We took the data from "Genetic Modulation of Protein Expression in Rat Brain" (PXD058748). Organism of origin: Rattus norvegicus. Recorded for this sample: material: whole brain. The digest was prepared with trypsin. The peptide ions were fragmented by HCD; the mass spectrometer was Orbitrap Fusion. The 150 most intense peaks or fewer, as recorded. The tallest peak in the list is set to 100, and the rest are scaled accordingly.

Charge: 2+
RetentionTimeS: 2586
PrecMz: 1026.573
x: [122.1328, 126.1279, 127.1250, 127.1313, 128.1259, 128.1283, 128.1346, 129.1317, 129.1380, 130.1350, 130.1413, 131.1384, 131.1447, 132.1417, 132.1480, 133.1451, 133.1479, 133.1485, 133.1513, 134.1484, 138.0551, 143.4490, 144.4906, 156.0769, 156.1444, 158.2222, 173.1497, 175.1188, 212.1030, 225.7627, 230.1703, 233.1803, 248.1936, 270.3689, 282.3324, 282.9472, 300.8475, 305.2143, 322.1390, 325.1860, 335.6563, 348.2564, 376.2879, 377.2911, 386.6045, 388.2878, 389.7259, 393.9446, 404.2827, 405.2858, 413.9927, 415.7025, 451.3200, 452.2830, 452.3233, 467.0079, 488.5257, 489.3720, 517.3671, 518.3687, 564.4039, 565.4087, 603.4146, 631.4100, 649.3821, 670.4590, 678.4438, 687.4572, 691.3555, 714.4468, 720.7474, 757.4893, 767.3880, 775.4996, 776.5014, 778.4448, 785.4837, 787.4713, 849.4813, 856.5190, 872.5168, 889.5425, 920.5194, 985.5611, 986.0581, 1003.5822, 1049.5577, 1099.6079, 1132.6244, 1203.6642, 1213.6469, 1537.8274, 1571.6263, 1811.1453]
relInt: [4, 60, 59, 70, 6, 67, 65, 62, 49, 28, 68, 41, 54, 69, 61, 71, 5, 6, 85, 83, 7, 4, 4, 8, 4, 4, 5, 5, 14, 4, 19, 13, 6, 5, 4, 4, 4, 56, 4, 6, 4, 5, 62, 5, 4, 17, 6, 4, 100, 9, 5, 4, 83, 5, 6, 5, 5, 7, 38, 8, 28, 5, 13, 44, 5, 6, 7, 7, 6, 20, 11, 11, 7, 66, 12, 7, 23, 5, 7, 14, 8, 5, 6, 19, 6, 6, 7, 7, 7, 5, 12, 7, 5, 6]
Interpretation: [TMTpro]-VLNM[Oxidation]AAENNPNIK[TMTpro]
Match confidence: 0.99
Chemical formula: C76[13C]14H152N20[15N]4O27S
Matched intensity: 88%
Measured neutral mass: 2051.131 Da
Fragment assignments: [(404.28, "b1"), (133.15, "reporter ion"), (451.32, "y1"), (134.15, "reporter ion"), (133.15, "reporter ion"), (127.13, "reporter ion"), (132.14, "reporter ion"), (130.14, "reporter ion"), (128.13, "reporter ion"), (775.50, "y4"), (128.13, "reporter ion"), (129.13, "reporter ion"), (376.29, "a1"), (132.15, "reporter ion"), (126.13, "reporter ion"), (127.13, "reporter ion"), (305.21, "cleaved tag"), (131.14, "reporter ion"), (129.14, "reporter ion"), (631.41, "b3"), (131.14, "reporter ion"), (517.37, "b2"), (130.14, "reporter ion"), (564.40, "y2"), (785.48, "b5-CH4SO"), (714.45, "b4-CH4SO"), (985.56, "b7-CH4SO"), (212.10, "int NP"), (856.52, "b6-CH4SO"), (603.41, "a3"), (776.50, "y4 13C"), (1213.65, "b9-CH4SO"), (757.49, "y4-H2O"), (405.29, "b1 13C"), (518.37, "b2 13C"), (872.52, "y5-NH3"), (1099.61, "b8-CH4SO"), (1049.56, "b7"), (1132.62, "y7"), (1537.83, "b12-CH4SO"), (678.44, "y3"), (489.37, "a2"), (849.48, "b5"), (778.44, "b4"), (452.32, "y1 13C"), (1003.58, "y6"), (920.52, "b6"), (325.19, "int PNI"), (128.13, "reporter ion"), (133.15, "reporter ion"), (565.41, "y2 13C"), (889.54, "y5"), (1203.66, "y8"), (133.15, "reporter ion"), (377.29, "a1 13C")]